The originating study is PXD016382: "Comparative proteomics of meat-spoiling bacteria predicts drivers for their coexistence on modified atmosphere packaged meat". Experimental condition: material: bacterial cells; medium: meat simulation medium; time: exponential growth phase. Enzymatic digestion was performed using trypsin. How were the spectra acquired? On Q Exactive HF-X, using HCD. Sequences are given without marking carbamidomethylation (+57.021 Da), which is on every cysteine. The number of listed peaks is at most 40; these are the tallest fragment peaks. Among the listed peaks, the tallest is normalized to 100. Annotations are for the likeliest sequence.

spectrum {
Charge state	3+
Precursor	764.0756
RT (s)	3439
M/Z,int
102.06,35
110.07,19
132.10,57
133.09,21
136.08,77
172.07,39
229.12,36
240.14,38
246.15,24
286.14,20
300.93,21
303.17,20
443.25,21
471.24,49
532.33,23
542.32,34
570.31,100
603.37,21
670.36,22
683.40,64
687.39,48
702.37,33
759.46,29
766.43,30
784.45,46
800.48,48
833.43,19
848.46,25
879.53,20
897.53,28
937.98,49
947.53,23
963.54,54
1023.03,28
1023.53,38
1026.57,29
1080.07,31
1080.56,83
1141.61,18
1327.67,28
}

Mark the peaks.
[(132.10, "y1"), (246.15, "y2"), (303.17, "y3"), (687.39, "y6"), (800.48, "y7"), (963.54, "y8"), (471.24, "b4"), (570.31, "b5"), (683.40, "b6"), (784.45, "b7"), (897.53, "b8"), (1026.57, "b9"), (1141.61, "b10"), (1327.67, "b12"), (937.98, "b16 2+"), (1023.03, "b18 2+"), (1080.07, "b19 2+"), (229.12, "y2-NH3"), (286.14, "y3-NH3"), (670.36, "y6-NH3"), (1080.56, "y19-NH3 2+"), (766.43, "b7-H2O"), (879.53, "b8-H2O"), (443.25, "a4"), (542.32, "a5"), (172.07, "int. GN"), (102.06, "immonium E"), (110.07, "immonium H"), (136.08, "immonium Y"), (1023.53, "b18 2+ isotope")]

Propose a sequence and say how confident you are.
* LGYHVITLEDGEYIRDIGNI - 99%

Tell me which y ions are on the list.
y1, y2, y3, y6, y7 and y8.